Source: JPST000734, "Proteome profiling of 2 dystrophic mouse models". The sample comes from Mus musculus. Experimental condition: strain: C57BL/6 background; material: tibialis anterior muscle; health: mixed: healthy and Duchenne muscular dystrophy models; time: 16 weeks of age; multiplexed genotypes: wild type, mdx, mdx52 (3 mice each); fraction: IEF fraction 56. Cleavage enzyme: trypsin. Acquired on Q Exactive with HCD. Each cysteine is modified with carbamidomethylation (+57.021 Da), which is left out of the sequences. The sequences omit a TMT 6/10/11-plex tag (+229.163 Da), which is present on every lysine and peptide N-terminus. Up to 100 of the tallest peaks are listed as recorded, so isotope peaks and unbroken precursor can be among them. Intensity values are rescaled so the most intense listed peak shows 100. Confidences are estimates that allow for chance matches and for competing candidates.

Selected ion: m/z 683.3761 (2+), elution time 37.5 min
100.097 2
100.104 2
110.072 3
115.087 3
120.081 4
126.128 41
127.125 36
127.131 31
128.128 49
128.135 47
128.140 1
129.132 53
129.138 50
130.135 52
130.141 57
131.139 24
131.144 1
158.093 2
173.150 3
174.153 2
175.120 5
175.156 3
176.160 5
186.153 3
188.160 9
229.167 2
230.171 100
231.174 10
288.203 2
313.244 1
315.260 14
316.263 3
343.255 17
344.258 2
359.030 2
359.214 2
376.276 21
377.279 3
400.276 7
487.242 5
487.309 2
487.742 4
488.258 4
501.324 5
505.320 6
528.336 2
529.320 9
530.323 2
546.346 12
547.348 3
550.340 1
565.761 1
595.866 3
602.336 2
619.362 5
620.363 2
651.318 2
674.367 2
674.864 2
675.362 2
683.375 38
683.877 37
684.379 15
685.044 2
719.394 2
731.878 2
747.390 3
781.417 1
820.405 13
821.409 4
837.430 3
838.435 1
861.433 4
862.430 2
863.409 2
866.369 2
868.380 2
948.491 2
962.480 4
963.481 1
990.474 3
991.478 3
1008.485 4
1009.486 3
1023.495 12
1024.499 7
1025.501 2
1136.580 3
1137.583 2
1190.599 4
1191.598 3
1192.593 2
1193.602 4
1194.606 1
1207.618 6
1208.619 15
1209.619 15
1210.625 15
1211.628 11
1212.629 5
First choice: LGEW[Dioxidation]NEK
Posterior probability: 90%
Modifications: dioxidation on W4
Theoretical neutral mass: 1364.7342 Da
Error: +2.5 ppm
Matched intensity: 81%
Bonds covered: 6 of 6
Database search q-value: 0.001
Species: Mus musculus
Peak assignments:
- reporter ion, 126.128
- reporter ion, 127.125
- reporter ion, 127.131
- reporter ion, 128.128
- reporter ion, 128.135
- reporter ion, 128.140
- reporter ion, 129.132
- reporter ion, 129.138
- reporter ion, 130.135
- reporter ion, 130.141
- reporter ion, 131.139
- reporter ion, 131.144
- whole tag, 230.171
- whole tag 13C, 231.174
- a1, 315.260
- a1 13C, 316.263
- b1, 343.255
- b1 13C, 344.258
- y1, 376.276
- y1 13C, 377.279
- b2, 400.276
- y2-H2O, 487.309
- a3, 501.324
- y2, 505.320
- b3, 529.320
- b3 13C, 530.323
- y3-NH3, 602.336
- y3, 619.362
- y3 13C, 620.363
- precursor-H2O++, 674.367
- precursor-H2O++ 13C, 674.864
- precursor-H2O++ 13C2, 675.362
- precursor++, 683.375
- precursor++ 13C, 683.877
- precursor++ 13C2, 684.379
- a4, 719.394
- b4, 747.390
- y4-NH3, 820.405
- y4-NH3 13C, 821.409
- y4, 837.430
- y4 13C, 838.435
- b5, 861.433
- b5 13C, 862.430
- a6, 962.480
- a6 13C, 963.481
- b6, 990.474
- b6 13C, 991.478
- y6, 1023.495
- y6 13C, 1024.499
- y6 13C2, 1025.501